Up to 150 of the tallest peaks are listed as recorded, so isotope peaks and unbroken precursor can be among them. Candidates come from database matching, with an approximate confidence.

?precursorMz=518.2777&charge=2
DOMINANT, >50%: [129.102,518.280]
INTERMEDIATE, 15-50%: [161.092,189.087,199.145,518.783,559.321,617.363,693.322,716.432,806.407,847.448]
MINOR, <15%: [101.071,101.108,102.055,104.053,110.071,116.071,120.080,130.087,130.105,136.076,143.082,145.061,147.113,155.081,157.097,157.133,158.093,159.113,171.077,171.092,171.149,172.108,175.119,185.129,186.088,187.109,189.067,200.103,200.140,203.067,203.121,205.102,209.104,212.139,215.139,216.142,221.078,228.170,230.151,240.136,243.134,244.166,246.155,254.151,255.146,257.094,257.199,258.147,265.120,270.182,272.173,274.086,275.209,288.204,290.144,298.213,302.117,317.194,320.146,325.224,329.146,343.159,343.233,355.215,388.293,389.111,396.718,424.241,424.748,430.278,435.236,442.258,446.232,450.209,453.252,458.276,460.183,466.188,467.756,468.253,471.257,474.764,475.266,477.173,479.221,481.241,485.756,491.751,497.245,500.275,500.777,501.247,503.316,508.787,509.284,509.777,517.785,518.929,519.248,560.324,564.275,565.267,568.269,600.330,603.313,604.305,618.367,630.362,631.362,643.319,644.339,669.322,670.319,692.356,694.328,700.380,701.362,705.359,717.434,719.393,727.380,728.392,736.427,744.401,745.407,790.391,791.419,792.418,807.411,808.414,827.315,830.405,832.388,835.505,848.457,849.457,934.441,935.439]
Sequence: TKIEEYPR
Est. probability: 99%
Formula: C46H74N12O15
Calculated monoisotopic mass: 1034.5397 Da
Matched intensity: 31%
Bonds covered: 7 of 7
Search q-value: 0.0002
Protein: ADP-specific phosphofructokinase (pfkC, Q6LXQ3)
Residues: 49-56
Species: Methanococcus maripaludis
Neutral mass: 1034.541 Da
Labelled peaks: 101.108 K immonium, 102.055 E immonium, 136.076 Y immonium, 158.093 y1-NH3, 175.119 y1, 212.139 b2-H2O, 230.151 b2, 255.146 y2-NH3, 272.173 y2, 325.224 b3-H2O, 343.233 b3, 435.236 y3, 467.756 y7^2+, 500.275 int. KIEE, 518.280 precursor^2+, 518.783 precursor^2+ isotope, 564.275 y4, 693.322 y5, 694.328 y5 isotope, 806.407 y6, 807.411 y6 isotope, 808.414 y6 2nd isotope

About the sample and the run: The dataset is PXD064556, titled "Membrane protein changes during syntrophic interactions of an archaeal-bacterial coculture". Species in the dataset: Nitratidesulfovibrio vulgaris str. Hildenborough and Methanococcus maripaludis S2. Sample details: treatment: monoculture; material: whole cells; medium: CCMA medium, anaerobic, 37 °C; time: stationary phase. The protease used was trypsin. MS instrument: Orbitrap Exploris 480 | fragmentation: HCD.